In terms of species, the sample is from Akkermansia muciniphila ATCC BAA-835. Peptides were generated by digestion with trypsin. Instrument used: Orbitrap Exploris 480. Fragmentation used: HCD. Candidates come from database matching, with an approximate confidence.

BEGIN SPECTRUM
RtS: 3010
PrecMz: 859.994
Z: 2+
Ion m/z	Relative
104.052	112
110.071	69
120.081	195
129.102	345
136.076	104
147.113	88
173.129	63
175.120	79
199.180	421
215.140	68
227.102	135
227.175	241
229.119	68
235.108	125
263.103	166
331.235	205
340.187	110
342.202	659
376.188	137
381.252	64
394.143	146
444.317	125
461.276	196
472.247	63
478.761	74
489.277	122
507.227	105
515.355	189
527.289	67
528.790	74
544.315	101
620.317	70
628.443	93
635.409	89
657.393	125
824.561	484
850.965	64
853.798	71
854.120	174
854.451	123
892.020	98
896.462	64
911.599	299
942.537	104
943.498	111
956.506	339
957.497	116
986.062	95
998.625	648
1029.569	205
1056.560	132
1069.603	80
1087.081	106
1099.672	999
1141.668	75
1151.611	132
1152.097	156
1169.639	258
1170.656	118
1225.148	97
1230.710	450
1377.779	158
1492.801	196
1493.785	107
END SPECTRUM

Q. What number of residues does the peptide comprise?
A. It contains 16 residues.

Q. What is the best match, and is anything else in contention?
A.
1. LLDFMTSSPVIAIALK [very strong, 99%]

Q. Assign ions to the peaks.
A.
104.052: imm. M
120.081: imm. F
129.102: y1-H2O
147.113: y1
199.180: a2
227.175: b2
229.119: LD internal
235.108: DF-CO internal
263.103: DF internal
331.235: y3
342.202: b3
376.188: LDF internal
381.252: PVIA internal
394.143: DFM internal
444.317: y4
461.276: a4
489.277: b4
507.227: LDFM internal
515.355: y5
620.317: b5
628.443: y6
824.561: y8
911.599: y9
998.625: y10
1099.672: y11
1230.710: y12
1377.779: y13
1492.801: y14